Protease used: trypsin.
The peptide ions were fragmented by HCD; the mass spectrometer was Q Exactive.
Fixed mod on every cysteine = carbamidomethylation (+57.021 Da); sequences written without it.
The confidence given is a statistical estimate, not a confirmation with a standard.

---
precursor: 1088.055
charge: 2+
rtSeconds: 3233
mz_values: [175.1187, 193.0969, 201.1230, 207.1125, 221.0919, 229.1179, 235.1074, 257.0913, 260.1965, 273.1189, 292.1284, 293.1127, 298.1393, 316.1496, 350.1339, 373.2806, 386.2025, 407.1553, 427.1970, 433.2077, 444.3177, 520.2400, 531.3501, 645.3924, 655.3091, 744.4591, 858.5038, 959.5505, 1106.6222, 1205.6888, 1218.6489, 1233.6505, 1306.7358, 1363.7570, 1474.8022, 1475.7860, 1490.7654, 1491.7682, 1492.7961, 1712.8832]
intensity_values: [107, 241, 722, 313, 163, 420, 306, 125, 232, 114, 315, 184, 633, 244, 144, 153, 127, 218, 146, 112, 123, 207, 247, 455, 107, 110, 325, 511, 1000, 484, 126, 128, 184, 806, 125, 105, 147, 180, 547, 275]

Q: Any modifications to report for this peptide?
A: No, there is none to report.

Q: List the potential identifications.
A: DISFGYEGTVFTNVNSALLK (very strong)

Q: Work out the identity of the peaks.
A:
y10: 1106.62
y13: 1363.76
a2: 201.12
b3-H2O: 298.14
y14: 1492.80
y9: 959.55
y11: 1205.69
y6: 645.39
b2: 229.12
y8: 858.50
int SFG: 292.13
int SF-CO: 207.11
int SF: 235.11
y16: 1712.88
y5: 531.35
b3: 316.15
int GY-CO: 193.10
y2: 260.20
int GYEG: 407.16
b5: 520.24
int YE: 293.11
y12: 1306.74
int GY: 221.09
y3: 373.28
int GYE: 350.13
int NSAL: 386.20
y4: 444.32
int NSA: 273.12
y7: 744.46

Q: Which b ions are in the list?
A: b2, b3 and b5.

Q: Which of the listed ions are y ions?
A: y2, y3, y4, y5, y6, y7, y8, y9, y10, y11, y12, y13, y14 and y16.

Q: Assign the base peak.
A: The signal at m/z 1106.6222 corresponds to y10, namely the last 10 residues (FTNVNSALLK), charge 1+.